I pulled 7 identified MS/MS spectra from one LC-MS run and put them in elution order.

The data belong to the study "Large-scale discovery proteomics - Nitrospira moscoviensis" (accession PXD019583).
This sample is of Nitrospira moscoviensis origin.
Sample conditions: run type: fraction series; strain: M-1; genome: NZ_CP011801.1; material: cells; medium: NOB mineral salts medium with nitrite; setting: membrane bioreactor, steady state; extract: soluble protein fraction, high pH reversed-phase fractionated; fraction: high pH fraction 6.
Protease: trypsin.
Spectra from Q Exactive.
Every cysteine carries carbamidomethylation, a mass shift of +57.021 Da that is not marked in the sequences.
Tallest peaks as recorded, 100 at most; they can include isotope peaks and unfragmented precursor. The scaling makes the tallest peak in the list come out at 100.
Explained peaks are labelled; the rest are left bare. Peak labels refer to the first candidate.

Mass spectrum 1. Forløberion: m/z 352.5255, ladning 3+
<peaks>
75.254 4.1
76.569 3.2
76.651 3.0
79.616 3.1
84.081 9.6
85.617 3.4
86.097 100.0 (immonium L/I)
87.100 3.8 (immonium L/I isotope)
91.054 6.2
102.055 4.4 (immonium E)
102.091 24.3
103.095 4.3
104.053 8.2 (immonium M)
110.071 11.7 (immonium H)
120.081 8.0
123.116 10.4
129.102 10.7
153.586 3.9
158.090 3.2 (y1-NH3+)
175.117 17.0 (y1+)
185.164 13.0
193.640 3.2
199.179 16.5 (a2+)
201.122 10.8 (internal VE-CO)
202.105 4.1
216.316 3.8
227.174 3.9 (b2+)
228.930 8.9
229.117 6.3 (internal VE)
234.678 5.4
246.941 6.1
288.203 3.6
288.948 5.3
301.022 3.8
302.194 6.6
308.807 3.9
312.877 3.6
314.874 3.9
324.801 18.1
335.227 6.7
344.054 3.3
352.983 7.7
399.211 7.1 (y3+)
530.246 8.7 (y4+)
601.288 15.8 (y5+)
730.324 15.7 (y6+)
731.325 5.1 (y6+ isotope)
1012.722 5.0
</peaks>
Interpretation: LLVEAMSHR
Assignment confidence: confident
PTMs: none
Elemental formula: C45H78N14O13S
Stretches of unproven order: S7-H8

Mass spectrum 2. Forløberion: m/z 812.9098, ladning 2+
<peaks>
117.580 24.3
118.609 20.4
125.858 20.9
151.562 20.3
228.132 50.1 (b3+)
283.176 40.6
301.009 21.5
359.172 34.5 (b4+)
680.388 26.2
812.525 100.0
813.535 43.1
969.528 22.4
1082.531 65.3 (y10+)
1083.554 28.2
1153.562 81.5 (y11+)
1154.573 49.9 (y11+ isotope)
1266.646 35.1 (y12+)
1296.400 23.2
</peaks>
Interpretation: LGGMLANNSSGPHTLR
Assignment confidence: fairly confident
PTMs: none
Elemental formula: C67H113N23O22S
Stretches of unproven order: L1-G3, N7-R16

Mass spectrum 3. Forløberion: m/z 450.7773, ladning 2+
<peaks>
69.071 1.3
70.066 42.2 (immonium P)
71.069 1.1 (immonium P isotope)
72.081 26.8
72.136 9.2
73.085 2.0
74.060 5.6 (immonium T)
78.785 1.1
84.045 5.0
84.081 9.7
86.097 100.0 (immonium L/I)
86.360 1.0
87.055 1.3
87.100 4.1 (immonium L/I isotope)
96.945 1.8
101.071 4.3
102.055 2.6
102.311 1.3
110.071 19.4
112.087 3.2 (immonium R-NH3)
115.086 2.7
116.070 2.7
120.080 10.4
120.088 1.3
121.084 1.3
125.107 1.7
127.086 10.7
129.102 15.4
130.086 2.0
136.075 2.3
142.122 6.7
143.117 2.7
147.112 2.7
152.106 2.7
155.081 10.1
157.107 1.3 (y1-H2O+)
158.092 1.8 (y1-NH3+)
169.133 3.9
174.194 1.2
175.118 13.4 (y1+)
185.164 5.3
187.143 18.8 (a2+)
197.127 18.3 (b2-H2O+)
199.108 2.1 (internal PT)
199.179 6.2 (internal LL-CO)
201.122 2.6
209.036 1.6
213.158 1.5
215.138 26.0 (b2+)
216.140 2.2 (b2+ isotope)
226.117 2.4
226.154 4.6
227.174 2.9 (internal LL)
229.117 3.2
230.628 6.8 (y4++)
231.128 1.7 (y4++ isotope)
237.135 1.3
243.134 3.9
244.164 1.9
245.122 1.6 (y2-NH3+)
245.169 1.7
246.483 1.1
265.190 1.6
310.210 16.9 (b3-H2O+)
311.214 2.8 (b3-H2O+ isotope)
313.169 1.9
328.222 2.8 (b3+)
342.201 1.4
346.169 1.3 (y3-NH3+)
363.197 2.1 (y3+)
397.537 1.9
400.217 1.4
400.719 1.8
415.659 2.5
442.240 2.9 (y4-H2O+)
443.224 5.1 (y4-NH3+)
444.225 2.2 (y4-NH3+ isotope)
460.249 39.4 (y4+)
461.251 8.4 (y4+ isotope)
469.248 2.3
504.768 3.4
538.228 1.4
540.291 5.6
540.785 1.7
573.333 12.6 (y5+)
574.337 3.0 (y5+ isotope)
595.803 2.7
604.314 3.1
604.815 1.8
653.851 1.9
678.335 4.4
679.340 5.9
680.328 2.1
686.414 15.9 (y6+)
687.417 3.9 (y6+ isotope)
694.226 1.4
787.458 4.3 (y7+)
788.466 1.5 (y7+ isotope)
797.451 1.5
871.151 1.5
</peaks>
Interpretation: LTLLPTSR
Assignment confidence: confident
PTMs: none
Elemental formula: C40H73N11O12
Stretches of unproven order: T6-S7

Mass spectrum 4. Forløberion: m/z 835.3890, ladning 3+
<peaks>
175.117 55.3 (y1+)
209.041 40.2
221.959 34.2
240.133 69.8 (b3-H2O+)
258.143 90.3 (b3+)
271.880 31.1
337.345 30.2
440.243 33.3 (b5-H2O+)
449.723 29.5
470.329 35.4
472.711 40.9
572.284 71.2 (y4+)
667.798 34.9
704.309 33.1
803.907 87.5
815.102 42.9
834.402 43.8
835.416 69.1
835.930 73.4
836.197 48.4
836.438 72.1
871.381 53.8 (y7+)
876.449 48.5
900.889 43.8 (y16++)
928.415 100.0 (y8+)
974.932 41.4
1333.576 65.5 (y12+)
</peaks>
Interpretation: GVTVTVFHDTNPGNHGPSDSFYR
Assignment confidence: fairly confident
PTMs: none
Elemental formula: C110H158N32O36
Stretches of unproven order: G1-T3, V4-F7, H8-N11, P12-H15, P17-D19, S20-Y22

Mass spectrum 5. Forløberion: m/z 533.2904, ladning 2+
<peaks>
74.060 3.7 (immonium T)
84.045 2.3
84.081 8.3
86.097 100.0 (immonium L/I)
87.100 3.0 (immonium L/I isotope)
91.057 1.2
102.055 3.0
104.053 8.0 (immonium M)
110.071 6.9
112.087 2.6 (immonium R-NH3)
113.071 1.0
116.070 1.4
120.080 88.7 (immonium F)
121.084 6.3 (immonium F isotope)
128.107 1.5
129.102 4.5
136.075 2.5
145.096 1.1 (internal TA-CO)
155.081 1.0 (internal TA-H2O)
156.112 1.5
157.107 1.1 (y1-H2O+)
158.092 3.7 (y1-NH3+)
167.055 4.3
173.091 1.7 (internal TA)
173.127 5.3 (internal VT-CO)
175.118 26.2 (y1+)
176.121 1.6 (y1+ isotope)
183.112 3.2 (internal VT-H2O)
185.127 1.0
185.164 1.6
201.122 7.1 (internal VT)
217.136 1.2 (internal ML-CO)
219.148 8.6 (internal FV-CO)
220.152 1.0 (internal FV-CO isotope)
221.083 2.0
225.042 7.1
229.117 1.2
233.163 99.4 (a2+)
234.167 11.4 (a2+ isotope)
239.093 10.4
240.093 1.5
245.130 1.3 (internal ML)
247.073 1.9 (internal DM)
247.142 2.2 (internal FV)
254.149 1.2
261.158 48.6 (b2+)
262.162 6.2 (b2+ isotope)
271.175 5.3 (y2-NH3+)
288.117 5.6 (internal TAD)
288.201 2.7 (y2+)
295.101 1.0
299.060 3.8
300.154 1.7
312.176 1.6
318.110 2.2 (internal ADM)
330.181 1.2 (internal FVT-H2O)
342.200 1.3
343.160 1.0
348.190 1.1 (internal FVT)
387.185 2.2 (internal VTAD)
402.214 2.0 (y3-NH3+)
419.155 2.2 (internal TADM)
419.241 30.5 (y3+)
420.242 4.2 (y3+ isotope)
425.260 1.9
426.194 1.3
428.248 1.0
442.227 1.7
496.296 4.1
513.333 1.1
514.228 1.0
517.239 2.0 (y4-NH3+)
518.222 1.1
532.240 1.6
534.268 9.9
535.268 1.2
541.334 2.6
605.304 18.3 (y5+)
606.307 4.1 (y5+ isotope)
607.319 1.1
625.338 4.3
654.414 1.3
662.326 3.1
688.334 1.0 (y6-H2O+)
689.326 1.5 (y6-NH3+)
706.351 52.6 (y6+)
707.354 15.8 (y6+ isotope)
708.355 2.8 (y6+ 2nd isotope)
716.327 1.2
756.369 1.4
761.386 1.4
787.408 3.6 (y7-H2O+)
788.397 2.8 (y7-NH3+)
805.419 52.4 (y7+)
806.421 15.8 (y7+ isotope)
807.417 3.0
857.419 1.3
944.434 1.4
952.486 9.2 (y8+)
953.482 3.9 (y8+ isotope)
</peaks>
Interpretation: LFVTADMLR
Assignment confidence: confident
PTMs: none
Elemental formula: C48H80N12O13S
Stretches of unproven order: A5-D6

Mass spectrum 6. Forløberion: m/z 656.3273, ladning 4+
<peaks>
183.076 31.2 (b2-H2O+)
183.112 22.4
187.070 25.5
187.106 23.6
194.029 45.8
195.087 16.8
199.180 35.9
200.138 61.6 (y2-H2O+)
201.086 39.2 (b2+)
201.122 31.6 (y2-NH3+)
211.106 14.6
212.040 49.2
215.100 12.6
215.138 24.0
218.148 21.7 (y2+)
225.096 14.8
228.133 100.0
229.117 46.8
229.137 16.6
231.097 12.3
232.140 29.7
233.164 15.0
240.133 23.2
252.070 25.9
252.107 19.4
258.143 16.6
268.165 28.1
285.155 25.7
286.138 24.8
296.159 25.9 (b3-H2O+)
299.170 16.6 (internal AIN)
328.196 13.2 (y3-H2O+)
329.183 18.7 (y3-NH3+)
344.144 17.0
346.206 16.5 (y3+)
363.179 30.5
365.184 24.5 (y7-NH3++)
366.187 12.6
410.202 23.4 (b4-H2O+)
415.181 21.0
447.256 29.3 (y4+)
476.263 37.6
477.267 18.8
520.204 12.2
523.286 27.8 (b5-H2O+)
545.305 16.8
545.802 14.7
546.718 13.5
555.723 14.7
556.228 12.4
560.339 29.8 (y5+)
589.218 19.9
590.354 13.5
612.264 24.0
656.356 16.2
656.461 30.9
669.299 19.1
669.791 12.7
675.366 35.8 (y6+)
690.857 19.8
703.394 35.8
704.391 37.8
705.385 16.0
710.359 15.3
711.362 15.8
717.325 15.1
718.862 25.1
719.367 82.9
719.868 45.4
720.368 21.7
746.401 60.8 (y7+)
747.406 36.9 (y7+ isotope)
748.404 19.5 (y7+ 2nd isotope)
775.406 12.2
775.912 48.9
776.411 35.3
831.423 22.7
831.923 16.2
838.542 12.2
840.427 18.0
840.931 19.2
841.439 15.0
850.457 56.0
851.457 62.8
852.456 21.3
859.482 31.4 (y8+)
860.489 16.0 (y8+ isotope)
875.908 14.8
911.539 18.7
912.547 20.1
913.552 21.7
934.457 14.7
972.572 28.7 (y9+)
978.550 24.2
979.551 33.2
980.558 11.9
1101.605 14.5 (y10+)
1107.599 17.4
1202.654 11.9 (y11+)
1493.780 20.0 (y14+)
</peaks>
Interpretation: EAINLAGCHYPGHTELLADLTQAK
Assignment confidence: confident
PTMs: only the fixed ones
Elemental formula: C114H180N32O37S
Stretches of unproven order: E1-A2, I3-Y10, P11-H13, A23-K24

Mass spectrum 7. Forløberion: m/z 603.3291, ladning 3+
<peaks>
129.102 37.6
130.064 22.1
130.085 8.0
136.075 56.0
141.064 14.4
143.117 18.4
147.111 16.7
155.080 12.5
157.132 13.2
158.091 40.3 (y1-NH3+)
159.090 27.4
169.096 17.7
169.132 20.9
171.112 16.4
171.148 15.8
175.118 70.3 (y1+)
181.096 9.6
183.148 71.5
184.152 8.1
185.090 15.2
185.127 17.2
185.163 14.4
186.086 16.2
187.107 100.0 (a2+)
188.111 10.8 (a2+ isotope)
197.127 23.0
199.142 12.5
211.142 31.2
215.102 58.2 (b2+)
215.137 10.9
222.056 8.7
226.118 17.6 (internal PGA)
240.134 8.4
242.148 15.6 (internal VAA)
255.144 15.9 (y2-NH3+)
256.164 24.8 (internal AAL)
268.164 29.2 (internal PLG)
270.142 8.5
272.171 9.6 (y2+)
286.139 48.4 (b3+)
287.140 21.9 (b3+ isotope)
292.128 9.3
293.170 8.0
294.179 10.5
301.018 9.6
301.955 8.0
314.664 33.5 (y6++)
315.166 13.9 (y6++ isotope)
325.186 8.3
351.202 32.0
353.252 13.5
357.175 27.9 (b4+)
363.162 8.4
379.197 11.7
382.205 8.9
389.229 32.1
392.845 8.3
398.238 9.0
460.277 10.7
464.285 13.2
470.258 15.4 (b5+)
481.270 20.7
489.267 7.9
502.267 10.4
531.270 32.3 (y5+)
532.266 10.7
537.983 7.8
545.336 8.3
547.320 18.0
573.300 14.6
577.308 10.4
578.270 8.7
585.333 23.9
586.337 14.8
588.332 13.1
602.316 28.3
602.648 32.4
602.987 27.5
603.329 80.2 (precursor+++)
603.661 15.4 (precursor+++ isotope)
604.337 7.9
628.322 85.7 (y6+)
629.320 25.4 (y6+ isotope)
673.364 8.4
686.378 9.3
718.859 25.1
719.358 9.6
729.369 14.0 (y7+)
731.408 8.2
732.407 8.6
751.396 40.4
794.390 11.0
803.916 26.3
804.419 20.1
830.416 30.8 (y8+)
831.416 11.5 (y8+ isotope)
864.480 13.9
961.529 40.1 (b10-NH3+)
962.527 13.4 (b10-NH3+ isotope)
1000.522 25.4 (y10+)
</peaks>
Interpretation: DVAALQPLGITTPGAMPR
Assignment confidence: confident
PTMs: none
Elemental formula: C79H134N22O24S
Stretches of unproven order: D1-V2, Q6-L8, G9-I10, G14-M16
Looks chimeric with: NAPVPIGTVPIYQALEK [z=3] - y1+ = 147.111 | b2+ = 186.086 | b4+ = 382.205 | y4+ = 460.277 | y5+ = 588.332 | y6+ = 751.396 | y7+ = 864.480